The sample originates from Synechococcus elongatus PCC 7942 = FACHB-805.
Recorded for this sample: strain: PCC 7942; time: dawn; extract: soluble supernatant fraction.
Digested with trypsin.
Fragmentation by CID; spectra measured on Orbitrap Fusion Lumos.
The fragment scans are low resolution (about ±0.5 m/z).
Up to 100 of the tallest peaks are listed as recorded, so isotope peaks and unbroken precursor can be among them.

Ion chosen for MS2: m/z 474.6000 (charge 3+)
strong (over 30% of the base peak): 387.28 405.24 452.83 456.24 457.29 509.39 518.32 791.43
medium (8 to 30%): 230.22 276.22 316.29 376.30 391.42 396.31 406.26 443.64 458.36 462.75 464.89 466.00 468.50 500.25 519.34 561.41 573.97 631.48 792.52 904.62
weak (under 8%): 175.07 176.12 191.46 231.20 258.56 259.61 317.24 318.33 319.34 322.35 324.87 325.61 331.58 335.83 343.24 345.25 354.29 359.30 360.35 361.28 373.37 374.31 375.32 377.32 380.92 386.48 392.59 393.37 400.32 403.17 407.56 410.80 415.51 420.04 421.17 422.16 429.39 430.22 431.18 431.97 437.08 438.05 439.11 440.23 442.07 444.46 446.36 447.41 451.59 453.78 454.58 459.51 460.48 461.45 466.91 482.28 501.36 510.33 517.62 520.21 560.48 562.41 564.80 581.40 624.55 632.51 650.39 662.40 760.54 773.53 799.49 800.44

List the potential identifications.
[TMT6plex]-YPATELLETR
Conf.: confident

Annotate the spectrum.
  175.07 y1
  276.22 y2
  316.29 y5²⁺
  387.28 b5-H2O²⁺ or y3-H2O
  396.31 b5²⁺
  405.24 y3
  406.26 y3+i
  452.83 b6²⁺
  500.25 y4-H2O or b7-H2O²⁺
  509.39 b7²⁺
  518.32 y4
  519.34 y4+i
  561.41 b3
  562.41 b3+i
  573.97 b8²⁺
  631.48 y5
  632.51 y5+i
  662.40 b4
  760.54 y6
  791.43 b5
  792.52 b5+i
  904.62 b6

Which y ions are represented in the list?
y1, y2, y3, y4, y5 and y6.

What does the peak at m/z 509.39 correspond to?
m/z 509.39: b7²⁺, the first 7 residues (YPATELL), charge 2+.

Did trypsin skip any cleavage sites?
No, none.